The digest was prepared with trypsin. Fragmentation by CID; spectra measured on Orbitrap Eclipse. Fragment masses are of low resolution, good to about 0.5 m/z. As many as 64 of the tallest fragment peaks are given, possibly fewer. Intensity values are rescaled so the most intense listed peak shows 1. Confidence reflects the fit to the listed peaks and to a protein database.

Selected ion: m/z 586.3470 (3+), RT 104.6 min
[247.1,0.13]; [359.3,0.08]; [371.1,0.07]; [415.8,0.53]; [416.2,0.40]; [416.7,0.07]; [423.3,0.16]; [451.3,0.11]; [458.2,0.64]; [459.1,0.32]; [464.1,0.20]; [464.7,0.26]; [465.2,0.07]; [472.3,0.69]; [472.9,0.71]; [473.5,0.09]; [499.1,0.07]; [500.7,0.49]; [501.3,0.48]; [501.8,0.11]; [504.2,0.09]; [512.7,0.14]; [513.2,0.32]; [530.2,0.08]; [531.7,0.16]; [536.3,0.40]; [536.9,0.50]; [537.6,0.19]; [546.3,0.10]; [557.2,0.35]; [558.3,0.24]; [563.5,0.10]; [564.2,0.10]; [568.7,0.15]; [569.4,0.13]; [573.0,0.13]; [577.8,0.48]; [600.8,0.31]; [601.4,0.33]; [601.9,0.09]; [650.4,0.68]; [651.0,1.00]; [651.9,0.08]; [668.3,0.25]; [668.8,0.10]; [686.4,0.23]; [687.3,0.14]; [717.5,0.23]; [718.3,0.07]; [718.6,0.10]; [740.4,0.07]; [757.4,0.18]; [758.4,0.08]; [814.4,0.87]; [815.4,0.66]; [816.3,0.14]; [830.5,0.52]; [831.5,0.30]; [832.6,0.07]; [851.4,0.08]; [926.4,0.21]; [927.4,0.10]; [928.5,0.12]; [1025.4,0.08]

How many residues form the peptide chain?
A total of 13 residues.

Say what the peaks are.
{"458.2": "y(3)", "557.2": "y(4)", "686.4": "y(5)", "757.4": "y(6)", "814.4": "y(7)", "464.7": "y(8) 2+", "577.8": "y(10) 2+", "717.5": "b(4)", "359.3": "b(4) 2+", "830.5": "b(5)", "472.3": "b(6) 2+", "500.7": "b(7) 2+", "536.3": "b(8) 2+", "600.8": "b(9) 2+", "650.4": "b(10) 2+", "668.3": "y(5)-H2O", "740.4": "y(6)-NH3", "758.4": "y(6) M+1", "831.5": "b(5) M+1"}

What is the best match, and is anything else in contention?
(tmtpro)-LDALILGAEVPWR
Estimated probability: 99%